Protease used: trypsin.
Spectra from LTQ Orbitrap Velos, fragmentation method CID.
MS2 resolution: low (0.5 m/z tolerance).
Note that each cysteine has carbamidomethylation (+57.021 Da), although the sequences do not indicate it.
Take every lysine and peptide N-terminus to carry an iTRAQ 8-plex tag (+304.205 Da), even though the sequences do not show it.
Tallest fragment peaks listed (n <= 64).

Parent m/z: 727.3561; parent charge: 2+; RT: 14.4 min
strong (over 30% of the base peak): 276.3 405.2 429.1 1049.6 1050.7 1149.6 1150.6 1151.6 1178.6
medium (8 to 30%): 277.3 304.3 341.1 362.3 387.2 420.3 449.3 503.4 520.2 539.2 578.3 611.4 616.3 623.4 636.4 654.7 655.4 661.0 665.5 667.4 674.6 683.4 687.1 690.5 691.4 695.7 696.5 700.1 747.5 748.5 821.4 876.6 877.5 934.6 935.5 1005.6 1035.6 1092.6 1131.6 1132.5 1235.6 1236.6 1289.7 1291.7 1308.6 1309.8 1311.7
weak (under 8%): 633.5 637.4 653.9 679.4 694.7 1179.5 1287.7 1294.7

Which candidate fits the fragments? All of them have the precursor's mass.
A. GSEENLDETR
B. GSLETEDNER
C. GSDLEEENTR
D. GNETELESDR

Option: A; peptide: GSEENLDETR.

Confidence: 99%
Explained peaks:
276.3	y2
362.3	b1
387.2	y3-H2O
405.2	y3
449.3	b2
503.4	y8 2+
520.2	y4
578.3	b3
616.3	y5-NH3
633.5	y5
679.4	a4
747.5	y6
748.5	y6 M+1
821.4	b5
876.6	y7
877.5	y7 M+1
934.6	b6
935.5	b6 M+1
1005.6	y8
1049.6	b7
1050.7	b7 M+1
1092.6	y9
1178.6	b8
1179.5	b8 M+1